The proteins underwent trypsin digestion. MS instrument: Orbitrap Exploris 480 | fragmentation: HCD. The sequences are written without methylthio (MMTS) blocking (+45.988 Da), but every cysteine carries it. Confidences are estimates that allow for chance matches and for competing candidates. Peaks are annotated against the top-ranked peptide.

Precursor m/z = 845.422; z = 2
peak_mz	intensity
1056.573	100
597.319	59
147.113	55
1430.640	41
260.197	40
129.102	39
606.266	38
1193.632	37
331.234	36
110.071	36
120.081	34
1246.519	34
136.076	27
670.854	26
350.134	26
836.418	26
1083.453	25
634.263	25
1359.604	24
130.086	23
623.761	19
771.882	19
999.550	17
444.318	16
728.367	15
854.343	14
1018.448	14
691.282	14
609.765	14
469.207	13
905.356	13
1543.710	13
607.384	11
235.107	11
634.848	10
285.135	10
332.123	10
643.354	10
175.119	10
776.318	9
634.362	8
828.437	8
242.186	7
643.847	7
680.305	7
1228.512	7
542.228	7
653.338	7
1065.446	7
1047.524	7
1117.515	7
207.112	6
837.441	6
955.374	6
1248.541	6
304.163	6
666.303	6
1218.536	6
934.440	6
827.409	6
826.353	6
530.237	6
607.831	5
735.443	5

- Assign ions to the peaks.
  1056.573 is y9, 597.319 is y10^2, 147.113 is y1, 1430.640 is b12, 260.197 is y2, 129.102 is y1-18, 606.266 is a5, 1193.632 is y10, 331.234 is y3, 110.071 is immonium H, 120.081 is immonium F, 1246.519 is b10, 136.076 is immonium Y, 670.854 is y11^2, 350.134 is b3, 836.418 is p-18^2, 1083.453 is b9, 634.263 is b5, 1359.604 is b11, 130.086 is y1-17, 623.761 is b10^2, 771.882 is y13^2, 999.550 is y8, 444.318 is y4, 728.367 is y12^2, 854.343 is b7, 691.282 is b6, 1543.710 is b13, 607.384 is y5, 235.107 is b2, 285.135 is int(FH), 332.123 is b3-18, 242.186 is y2-18, 680.305 is b11^2, 1228.512 is b10-18, 542.228 is b9^2, 1065.446 is b9-18, 207.112 is a2, 826.353 is a7, 735.443 is y6

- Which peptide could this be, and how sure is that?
  FSDFHGYTQYLALK
ID confidence: confident

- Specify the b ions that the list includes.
  b2, b3, b5, b6, b7, b9, b10, b11, b12 and b13.

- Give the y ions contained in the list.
  y1, y2, y3, y4, y5, y6, y8, y9, y10, y11, y12 and y13.

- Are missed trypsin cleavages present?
  No site was missed.